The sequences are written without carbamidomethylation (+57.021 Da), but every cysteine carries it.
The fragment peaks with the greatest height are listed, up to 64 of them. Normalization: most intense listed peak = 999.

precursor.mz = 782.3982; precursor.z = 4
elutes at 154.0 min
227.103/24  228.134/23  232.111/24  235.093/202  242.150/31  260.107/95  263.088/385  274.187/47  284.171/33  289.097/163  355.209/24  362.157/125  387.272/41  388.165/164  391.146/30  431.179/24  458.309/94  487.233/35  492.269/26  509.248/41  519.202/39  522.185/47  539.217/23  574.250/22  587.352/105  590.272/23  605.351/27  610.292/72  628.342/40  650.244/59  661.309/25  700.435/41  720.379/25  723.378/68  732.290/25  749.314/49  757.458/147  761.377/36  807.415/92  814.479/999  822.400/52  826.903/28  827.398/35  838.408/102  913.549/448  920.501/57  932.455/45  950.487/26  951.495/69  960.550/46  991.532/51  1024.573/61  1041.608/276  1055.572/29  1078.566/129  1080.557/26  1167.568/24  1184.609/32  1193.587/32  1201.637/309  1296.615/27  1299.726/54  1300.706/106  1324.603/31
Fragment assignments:
  274.187 y2 +VR
  387.272 y3 +L
  458.309 y4 +A
  587.352 y5 +E
  700.435 y6 +I
  757.458 y7 +G
  814.479 y8 +G
  913.549 y9 +V
  1041.608 y10 +Q
  1201.637 y11 +C
  1300.706 y12 +V
  1024.573 y10-NH3
  1184.609 y11-NH3
  228.134 internal NL
  232.111 internal VC-CO
  235.093 internal MM-CO
  260.107 internal VC
  263.088 internal MM
  289.097 internal CQ
  362.157 internal MMV
  388.165 internal VCQ
  391.146 internal MVC
  487.233 internal VCQV
  522.185 internal MMVC
Matches:
* ILSNLTCNNYKNKMMVCQVGGIEALVR at M+1 | possible, 45%
* ILSNLTCNNYKN[Deamidated]KMMVCQVGGIEALVR | unlikely, 10%
* ILSNLTCN[Deamidated]NYKNKMMVCQVGGIEALVR | unlikely, 10%
* ILSN[Deamidated]LTCNNYKNKMMVCQVGGIEALVR | unlikely, 10%

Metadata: Sample: Homo sapiens. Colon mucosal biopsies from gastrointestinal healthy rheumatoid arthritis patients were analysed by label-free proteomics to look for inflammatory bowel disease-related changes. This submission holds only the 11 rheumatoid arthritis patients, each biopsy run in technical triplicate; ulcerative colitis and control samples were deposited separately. Experimental condition: material: colon mucosa biopsy; clinical group: rheumatoid arthritis, gastrointestinal healthy; method: label-free LC-MS/MS, Q Exactive Plus, positive DDA. Precursor fragmentation: HCD.